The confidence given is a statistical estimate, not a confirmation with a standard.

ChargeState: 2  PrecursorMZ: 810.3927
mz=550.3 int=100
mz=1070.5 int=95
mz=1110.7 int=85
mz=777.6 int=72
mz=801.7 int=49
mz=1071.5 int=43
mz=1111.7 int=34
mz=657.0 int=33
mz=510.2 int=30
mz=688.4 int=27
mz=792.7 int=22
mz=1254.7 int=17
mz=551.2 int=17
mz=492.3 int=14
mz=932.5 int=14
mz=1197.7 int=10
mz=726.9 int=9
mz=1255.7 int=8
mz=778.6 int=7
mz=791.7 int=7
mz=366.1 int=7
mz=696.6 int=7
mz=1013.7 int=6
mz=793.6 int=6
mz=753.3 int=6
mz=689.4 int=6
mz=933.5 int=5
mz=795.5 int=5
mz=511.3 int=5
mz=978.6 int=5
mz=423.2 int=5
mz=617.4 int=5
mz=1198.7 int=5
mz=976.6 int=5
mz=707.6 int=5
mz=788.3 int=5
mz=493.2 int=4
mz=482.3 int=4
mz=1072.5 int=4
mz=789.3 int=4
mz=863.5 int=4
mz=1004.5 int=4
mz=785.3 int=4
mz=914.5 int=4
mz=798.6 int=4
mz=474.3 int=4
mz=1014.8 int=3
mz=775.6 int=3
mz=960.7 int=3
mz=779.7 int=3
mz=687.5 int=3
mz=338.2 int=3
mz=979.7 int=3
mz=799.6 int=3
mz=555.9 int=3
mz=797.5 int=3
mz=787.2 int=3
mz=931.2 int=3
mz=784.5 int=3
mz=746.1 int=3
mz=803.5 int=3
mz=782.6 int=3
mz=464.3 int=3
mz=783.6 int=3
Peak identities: a5 (338.2); b5 (366.1); b6 (423.2); a7 (482.3); b7-H2O (492.3); b7-H2O isotope (493.2); b7 (510.2); b7 isotope (511.3); y11 2+ (555.9); y6 (617.4); y7 (688.4); y7 isotope (689.4); p-H2O 2+ (801.7); y8 (803.5); b11-H2O (914.5); b11 (932.5); b11 isotope (933.5); y10 (1013.7); y10 isotope (1014.8); y11 (1110.7); y11 isotope (1111.7); y12 (1197.7); y12 isotope (1198.7); y13 (1254.7); y13 isotope (1255.7)
Peptide candidates: {"GGGGHGSPPLDASGQLGR": "confident, 99%"}
PTMs: none
Formula: C66H106N24O24
Monoisotopic mass: 1618.7812 Da
Share of listed intensity explained: 41%
Protein match: Sulfotransferase domain-containing protein (CHLRE_16g660390v5, A0A2K3CTH1)
Location: 331-348
Measured neutral mass: 1618.771 Da

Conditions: Sample source (organism): Chlamydomonas reinhardtii. Sample conditions: run type: fraction series; strain: UTEX 2337 (cell wall-less); material: whole cells; extract: nuclear extract (CelLytic PN kit); method: size exclusion fractionation (BioSep-SEC-s4000), Orbitrap Fusion; fraction: 34. Digestion of the proteins employed trypsin. Low-resolution MS/MS; allow 0.5 m/z on fragment masses.